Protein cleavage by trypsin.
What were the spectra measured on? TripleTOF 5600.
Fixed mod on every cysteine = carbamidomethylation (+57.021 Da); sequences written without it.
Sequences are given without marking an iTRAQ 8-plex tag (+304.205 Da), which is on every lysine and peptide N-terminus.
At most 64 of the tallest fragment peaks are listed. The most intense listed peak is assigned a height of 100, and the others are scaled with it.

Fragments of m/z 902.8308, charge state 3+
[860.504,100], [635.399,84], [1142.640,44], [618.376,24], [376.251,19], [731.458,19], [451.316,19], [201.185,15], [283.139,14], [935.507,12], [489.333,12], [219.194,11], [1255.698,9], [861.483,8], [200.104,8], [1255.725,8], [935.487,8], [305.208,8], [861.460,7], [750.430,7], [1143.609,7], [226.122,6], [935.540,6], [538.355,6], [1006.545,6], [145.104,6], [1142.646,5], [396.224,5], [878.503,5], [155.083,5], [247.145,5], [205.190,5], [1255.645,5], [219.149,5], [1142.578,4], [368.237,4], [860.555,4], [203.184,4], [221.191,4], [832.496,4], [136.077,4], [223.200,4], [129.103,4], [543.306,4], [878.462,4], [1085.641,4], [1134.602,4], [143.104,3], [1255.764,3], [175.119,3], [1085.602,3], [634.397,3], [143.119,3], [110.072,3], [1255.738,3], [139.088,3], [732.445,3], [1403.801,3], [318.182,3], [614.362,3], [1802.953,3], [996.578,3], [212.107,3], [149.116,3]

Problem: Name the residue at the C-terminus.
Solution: That is lysine (K).

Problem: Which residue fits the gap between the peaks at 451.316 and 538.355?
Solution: The gap comes to 87.039. The residue that fits is serine (S), residue mass 87.032.

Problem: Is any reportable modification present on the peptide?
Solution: No, none to report.

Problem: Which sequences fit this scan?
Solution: ALELEPGAGLFVAQAGGADPSK [99%]

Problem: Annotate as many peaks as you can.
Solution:
int. PG: 155.083
int. AQ: 200.104
int. FV-CO: 219.149
int. FV: 247.145
int. PGAG: 283.139
int. GLF: 318.182
b1: 376.251
int. PGAGL: 396.224
y1: 451.316
b2: 489.333
y2: 538.355
b3: 618.376
y3: 635.399
b4: 731.458
y4: 750.430
b5: 860.504
y6-NH3: 861.460
y6: 878.503
y7: 935.507
b7-H2O: 996.578
y8: 1006.545
b8: 1085.602
y9: 1134.602
b9: 1142.640
b10: 1255.725